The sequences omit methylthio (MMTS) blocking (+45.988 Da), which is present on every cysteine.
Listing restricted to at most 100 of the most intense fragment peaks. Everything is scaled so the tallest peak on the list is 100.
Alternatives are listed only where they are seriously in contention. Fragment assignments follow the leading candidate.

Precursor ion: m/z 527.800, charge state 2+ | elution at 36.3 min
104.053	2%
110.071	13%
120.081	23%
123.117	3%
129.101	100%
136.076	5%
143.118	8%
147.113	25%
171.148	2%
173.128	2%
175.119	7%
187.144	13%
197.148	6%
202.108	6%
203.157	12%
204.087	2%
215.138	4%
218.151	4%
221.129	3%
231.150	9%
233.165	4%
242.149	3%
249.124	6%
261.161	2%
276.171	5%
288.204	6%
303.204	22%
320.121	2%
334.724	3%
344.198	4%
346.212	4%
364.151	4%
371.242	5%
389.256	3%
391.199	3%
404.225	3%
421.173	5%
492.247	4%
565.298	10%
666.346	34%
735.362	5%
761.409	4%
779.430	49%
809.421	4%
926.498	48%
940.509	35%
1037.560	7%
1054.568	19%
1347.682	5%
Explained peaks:
y1 +K: 147.113
y3 +GV: 303.204
y5 +FD: 565.298
y6 +T: 666.346
y7 +I: 779.430
y8 +F: 926.498
b2 +KF: 276.171
b3 +I: 389.256
b7: 809.421
y1-H2O: 129.101
b3-H2O: 371.242
internal-IT-CO: 187.144
internal-IT: 215.138
internal-TF-CO: 221.129
internal-FI-CO: 233.165
internal-TF: 249.124
internal-FI: 261.161
internal-TFD: 364.151
internal-TFDG: 421.173
immonium F: 120.081
Potential peptides: {"KFITFDGVK": "high"}
Mods: none; Formula: C51H79N11O13; Theoretical neutral mass: 1053.5859 Da; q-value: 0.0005; Precursor neutral mass: 1053.585 Da; Specificity: one end was not made by the enzyme

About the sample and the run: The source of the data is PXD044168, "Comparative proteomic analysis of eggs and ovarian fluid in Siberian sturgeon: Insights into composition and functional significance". Sample: Acipenser baerii. Digestion enzyme: trypsin. Which instrument? Orbitrap Exploris 480.